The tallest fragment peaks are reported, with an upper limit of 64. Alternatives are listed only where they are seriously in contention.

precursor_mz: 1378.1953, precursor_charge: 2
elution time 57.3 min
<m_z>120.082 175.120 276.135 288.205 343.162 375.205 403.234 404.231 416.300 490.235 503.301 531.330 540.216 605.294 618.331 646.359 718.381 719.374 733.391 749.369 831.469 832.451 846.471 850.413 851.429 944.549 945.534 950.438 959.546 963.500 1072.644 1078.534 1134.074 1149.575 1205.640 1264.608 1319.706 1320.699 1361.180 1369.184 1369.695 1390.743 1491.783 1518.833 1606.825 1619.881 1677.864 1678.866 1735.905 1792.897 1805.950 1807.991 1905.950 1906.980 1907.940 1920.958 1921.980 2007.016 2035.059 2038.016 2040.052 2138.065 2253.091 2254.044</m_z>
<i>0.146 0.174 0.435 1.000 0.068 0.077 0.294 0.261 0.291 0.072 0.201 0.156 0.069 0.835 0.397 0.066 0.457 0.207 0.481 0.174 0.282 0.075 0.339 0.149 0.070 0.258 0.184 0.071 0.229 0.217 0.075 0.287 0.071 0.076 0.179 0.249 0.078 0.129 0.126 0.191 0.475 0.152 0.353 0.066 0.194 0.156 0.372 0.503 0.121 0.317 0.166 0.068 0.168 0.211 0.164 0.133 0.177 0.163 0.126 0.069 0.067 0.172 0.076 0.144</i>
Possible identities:
#1 KFQVDMTLDADTANNFLLISDDLR [0.70]
#2 KFQVDMTLDAN(deam)TANNFLLISDDLR [0.20]
More than one sequence is compatible with the scan.
Matched peaks, taking the likeliest candidate:
- F immonium, 120.08
- y1, 175.12
- int(FQ), 276.14
- y2, 288.21
- int(QVD), 343.16
- int(FQV), 375.21
- y3, 403.23
- b3, 404.23
- int(FQVD), 490.24
- b4, 503.30
- y5, 605.29
- b5, 618.33
- y6, 718.38
- b6, 749.37
- y7, 831.47
- b7, 850.41
- y8, 944.55
- b8, 963.50
- b9, 1078.53
- b10, 1149.58
- b11, 1264.61
- y11, 1319.71
- p-H2O++, 1369.18
- p-NH3++, 1369.70
- y12, 1390.74
- y13, 1491.78
- y14, 1606.83
- y15, 1677.86
- y15 isotope, 1678.87
- y16, 1792.90
- y17, 1905.95
- y18, 2007.02
- b18, 2038.02
- y19, 2138.07
- y20, 2253.09

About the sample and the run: The sample originates from Homo sapiens. Protein cleavage by trypsin. The method of fragmentation was HCD.